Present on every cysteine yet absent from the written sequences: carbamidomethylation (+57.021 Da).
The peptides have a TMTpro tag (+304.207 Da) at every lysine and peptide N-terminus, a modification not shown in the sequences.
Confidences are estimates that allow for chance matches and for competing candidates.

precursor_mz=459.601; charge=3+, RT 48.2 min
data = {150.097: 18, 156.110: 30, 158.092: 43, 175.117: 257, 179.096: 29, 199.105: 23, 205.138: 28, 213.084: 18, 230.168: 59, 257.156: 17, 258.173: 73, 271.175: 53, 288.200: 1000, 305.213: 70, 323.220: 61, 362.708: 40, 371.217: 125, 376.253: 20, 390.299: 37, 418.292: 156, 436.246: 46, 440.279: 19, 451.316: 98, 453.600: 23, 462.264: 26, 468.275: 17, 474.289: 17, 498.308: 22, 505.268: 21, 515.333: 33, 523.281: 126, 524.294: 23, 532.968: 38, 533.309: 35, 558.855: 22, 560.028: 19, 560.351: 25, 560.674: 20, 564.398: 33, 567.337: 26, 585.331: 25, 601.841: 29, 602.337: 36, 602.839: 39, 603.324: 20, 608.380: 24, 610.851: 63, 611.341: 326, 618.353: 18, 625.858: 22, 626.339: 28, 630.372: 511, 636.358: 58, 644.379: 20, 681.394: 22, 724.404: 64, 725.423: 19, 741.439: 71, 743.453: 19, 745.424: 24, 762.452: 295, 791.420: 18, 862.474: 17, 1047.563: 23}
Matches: {"MSIPEALRR": "99%"}
Modifications: only the fixed ones
Calculated monoisotopic mass: 1375.7930 Da
Cleavages seen: 6 of 8
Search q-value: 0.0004
From protein: Epiplakin (EPPK1, P58107)
Location: 1585-1593
Species: Homo sapiens
Marked peaks: 175.117 is y1+, 523.281 is b2+, 371.217 is y6++, 258.173 is y4++, 741.439 is y6+, 305.213 is whole tag, 724.404 is y6-NH3+, 636.358 is b3+, 436.246 is b1+, 158.092 is y1-NH3+, 362.708 is y6-NH3++, 602.839 is b8++ iso2, 602.337 is b8++ iso1, 515.333 is y4+, 601.841 is b8++, 462.264 is y8-H2O++, 608.380 is a3+, 453.600 is prec-H2O+++, 498.308 is y4-NH3+, 505.268 is b2-H2O+, 644.379 is y5+, 618.353 is b3-H2O+, 862.474 is b5+

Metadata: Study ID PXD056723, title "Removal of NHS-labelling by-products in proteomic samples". The study's record names Homo sapiens and Bos taurus. The sample: strain: Expi293; material: cell line tryptic peptides; treatment: Tris quench. Proteolytic enzyme: trypsin. Mass spectrometer: Orbitrap Ascend. Fragmentation method: HCD.